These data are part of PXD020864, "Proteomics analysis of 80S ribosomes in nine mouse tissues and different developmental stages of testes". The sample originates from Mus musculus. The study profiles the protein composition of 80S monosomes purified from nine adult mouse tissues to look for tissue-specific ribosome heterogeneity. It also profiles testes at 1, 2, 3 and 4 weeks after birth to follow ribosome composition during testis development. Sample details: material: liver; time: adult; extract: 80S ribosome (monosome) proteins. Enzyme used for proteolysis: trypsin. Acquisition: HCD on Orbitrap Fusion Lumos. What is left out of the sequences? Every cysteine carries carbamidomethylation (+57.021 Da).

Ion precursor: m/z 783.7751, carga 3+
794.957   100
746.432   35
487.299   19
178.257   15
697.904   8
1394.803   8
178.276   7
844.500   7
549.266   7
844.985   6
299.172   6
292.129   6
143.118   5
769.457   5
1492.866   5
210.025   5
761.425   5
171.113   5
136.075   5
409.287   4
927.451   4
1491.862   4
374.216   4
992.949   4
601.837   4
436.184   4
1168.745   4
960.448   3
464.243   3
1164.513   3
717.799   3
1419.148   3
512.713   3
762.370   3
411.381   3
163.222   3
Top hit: GSYQLLVPPPEALSKPLSVPTR (prob. 0.90)
Elemental formula: C108H177N27O31
Mass error: -2.9 ppm
Explained intensity: 62%
Bond coverage: 7 of 21
From protein: Alanine--glyoxylate aminotransferase (Agxt, O35423)
Location: 24-45
Measured neutral mass: 2348.303 Da
Residues the ladder does not order: G1-Q4, P10-K15, P16-R22
Annotation: {"769.457": "y7", "1394.803": "y13", "697.904": "y13^2", "1491.862": "y14", "746.432": "y14^2", "794.957": "y15^2", "844.500": "y16^2", "436.184": "b4", "549.266": "b5", "761.425": "b7", "292.129": "internal YQ", "136.075": "imm. Y", "1492.866": "y14+i"}